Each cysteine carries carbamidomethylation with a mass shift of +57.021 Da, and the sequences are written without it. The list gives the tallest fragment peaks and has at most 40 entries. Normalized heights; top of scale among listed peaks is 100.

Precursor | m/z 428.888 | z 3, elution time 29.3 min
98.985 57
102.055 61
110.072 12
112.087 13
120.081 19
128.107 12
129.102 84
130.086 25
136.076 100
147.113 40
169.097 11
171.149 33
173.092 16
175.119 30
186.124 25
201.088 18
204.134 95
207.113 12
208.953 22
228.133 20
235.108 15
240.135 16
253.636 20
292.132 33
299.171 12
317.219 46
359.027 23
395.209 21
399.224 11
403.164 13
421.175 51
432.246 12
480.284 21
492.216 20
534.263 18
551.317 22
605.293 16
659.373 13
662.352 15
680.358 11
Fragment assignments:
  147.113 y_1
  204.134 y_2
  317.219 y_3
  480.284 y_4
  551.317 y_5
  680.358 y_6
  292.132 b_2
  421.175 b_3
  534.263 b_4
  605.293 b_5
  129.102 y_1-H2O
  130.086 y_1-NH3
  186.124 y_2-H2O
  662.352 y_6-H2O
  403.164 b_3-H2O
  173.092 internal AE-CO
  201.088 internal AE
  207.113 internal AY-CO
  235.108 internal AY
  102.055 imm. E
  136.076 imm. Y
Putative peptide: M[Dioxidation]KEIAEAYLGK (0.90)
Modifications: dioxidation on M1; Matched intensity: 66%; Bonds covered: 9 of 10; From protein: Heat shock cognate 71 kDa protein (HSPA8, P11142); Organism: Homo sapiens; Observed mass: 1283.642 Da; Stretches of unproven order: M1-K2

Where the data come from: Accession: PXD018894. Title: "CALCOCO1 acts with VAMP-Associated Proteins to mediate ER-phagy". The sample material stems from Homo sapiens. The sample: strain: Flp-In T-REx HEK293; material: cell lysate; genotype: stable expression of EGFP-CALCOCO1; treatment: bait: EGFP-CALCOCO1; extract: GFP immunoprecipitate. The sample was digested using trypsin. The fragmentation method was HCD, and the measurements were made on Q Exactive.